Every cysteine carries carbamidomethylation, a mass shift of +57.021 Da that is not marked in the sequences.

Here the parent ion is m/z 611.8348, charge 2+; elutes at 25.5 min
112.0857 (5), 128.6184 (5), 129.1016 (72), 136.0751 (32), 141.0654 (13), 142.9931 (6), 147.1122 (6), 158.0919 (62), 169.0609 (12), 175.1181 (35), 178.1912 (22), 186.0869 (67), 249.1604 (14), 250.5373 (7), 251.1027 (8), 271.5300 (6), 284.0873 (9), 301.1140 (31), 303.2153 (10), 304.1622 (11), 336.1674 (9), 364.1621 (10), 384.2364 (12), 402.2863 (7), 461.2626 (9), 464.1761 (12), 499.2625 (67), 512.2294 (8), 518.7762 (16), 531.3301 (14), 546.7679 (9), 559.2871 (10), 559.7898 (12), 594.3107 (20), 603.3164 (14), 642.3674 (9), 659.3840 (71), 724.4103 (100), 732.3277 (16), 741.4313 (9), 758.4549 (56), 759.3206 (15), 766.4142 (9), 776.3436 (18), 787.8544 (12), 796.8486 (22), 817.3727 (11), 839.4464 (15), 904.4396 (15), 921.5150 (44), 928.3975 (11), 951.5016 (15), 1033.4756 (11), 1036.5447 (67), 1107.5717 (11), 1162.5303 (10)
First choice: LNRDPGLAGGPR
Conf.: strong
Other possibilities: none in contention
Modifications: none
Formula: C51H87N19O16
Precursor mass error: -2.3 ppm
Intensity explained: 33%
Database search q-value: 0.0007
Source protein: Retinal guanylyl cyclase 1 (GUCY2D, Q02846)
Location: 84-95
Observed mass: 1221.655 Da
Order taken from the database: L1-R3, P5-L7, A8-G10
Peaks accounted for: 112.0857 imm(R-NH3) | 158.0919 y1-NH3 | 175.1181 y1 | 186.0869 internal AGG | 384.2364 b3 | 499.2625 b4 | 603.3164 precursor-NH3²⁺ | 724.4103 y8 | 766.4142 b7 | 839.4464 y9 | 951.5016 b10

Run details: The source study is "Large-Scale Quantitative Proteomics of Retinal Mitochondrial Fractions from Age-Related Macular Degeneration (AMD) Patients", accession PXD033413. The sample is from Homo sapiens. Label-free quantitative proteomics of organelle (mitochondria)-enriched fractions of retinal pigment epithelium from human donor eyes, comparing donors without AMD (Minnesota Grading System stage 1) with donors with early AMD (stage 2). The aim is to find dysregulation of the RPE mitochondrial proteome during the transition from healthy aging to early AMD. Conditions of this sample: material: retinal pigment epithelium, organelle-enriched fraction; clinical group: early AMD (Minnesota Grading System stage 2). Protein digestion was performed with trypsin. Instrument = Orbitrap Fusion Lumos.